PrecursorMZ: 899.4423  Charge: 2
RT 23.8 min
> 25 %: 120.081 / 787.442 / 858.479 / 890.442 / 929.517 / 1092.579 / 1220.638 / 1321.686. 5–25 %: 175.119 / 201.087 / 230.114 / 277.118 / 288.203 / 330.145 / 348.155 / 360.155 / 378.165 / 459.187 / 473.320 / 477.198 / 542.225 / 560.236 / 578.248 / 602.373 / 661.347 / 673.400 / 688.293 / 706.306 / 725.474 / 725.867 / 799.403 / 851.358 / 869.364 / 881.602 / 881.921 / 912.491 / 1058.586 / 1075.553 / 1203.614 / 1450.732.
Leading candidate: EAFETQYAANAEGKLR
ID confidence: 0.99
Other contenders: n/a
PTMs: none
Calculated monoisotopic mass: 1796.8693 Da
Precursor error: +0.4 ppm
Explained intensity: 94%
Bonds covered: 12 of 15
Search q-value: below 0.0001
From protein: Uncharacterized protein (Amuc_2112, B2UPP3)
Protein positions: 78-93
Species: Akkermansia muciniphila
Stretches of unproven order: E1-A2, A11-E12, G13-K14
Fragment assignments: 1092.579 [y10], 929.517 [y9], 858.479 [y8], 1321.686 [y12], 1220.638 [y11], 787.442 [y7], 120.081 [F immonium], 890.442 [prec-H2O 2+], 201.087 [b2], 277.118 [internal FE], 473.320 [y4], 348.155 [b3], 661.347 [y12 2+], 560.236 [b5-H2O], 799.403 [y14 2+], 1450.732 [y13], 673.400 [y6], 477.198 [b4], 330.145 [b3-H2O], 175.119 [y1], 725.867 [y13 2+], 1203.614 [y11-NH3], 706.306 [b6], 688.293 [b6-H2O], 851.358 [b7-H2O], 578.248 [b5], 459.187 [b4-H2O], 360.155 [internal FET-H2O], 378.165 [internal FET], 869.364 [b7], 288.203 [y2], 230.114 [internal TQ], 1075.553 [y10-NH3], 912.491 [y9-NH3]

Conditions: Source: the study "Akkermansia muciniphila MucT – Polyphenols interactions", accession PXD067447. Species sampled: Akkermansia muciniphila ATCC BAA-835. Digestion: trypsin. For these measurements the instrument was Orbitrap Exploris 480 and fragmentation was done by HCD.